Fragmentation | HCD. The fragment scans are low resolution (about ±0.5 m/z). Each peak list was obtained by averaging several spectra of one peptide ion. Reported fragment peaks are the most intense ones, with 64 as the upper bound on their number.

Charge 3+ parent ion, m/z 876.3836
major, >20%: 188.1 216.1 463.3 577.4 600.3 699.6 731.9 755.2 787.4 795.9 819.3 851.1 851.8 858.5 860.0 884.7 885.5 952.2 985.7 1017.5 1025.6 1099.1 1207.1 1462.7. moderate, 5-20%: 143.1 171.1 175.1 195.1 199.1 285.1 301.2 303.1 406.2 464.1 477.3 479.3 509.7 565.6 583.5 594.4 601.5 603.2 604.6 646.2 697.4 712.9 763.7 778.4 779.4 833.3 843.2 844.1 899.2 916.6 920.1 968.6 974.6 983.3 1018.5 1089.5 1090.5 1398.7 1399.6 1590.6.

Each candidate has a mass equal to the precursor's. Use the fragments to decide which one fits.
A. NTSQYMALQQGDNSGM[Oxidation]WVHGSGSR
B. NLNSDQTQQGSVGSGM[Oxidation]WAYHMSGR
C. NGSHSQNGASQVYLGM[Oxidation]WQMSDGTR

A
Tally of matched b and y ions: 20 for A, 3 for B and 4 for C.

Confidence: 98%
Fragment assignments: y6 (600.3), b2 (216.1), y5 (463.3), y16-H2O^2 (851.1), y18^2 (952.2), y14^2 (731.9), y20^2 (1099.1), y19^2 (1017.5), y7 (699.6), y16^2 (860.0), y8 (885.5), y15^2 (795.9), y14 (1462.7), a2 (188.1), b5 (594.4), b7-NH3 (779.4), y10 (1089.5), y4 (406.2), y1 (175.1), b3 (303.1), y6+i (601.5), b7-H2O (778.4), y12^2 (646.2), y17^2 (916.6), y15 (1590.6), b3-H2O (285.1), b2-NH3 (199.1), y10+i (1090.5)